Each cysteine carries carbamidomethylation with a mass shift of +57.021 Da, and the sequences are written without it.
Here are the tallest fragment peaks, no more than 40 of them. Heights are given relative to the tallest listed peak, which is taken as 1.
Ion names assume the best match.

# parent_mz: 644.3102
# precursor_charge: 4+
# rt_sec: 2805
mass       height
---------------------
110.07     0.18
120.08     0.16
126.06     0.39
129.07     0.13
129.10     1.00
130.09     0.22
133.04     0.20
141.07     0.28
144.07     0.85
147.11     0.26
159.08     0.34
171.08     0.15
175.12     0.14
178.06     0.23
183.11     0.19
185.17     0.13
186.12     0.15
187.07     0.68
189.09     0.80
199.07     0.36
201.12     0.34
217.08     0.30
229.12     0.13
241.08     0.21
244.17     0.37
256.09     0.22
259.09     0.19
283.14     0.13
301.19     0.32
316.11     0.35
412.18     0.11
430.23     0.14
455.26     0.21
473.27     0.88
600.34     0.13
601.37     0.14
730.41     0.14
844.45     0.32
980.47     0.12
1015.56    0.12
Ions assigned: y1-H2O (129.10), y5 (473.27), a2 (189.09), b2-H2O (199.07), int GEE (316.11), y6++ (301.19), y8 (844.45), b2 (217.08), y1 (147.11), b3-H2O (256.09), y1-NH3 (130.09), y5-H2O (455.26), y7 (730.41), y6 (601.37)
Top hit: DTGEEVEDGKIEEEGLNEKPGTAK (probable)
Elemental formula: C106H172N28O46
Calculated monoisotopic mass: 2573.1981 Da
Mass error: +5.3 ppm
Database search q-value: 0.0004
Precursor neutral mass: 2573.212 Da

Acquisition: The biological material was derived from Mus musculus. Experimental condition: strain: C57BL/6J; material: isolated lung alveolar type 2 cells; genotype: Sftpc I73T knock-in (I73T/CreERT). Cleavage enzyme: trypsin. Spectra from Q Exactive HF, fragmentation method HCD.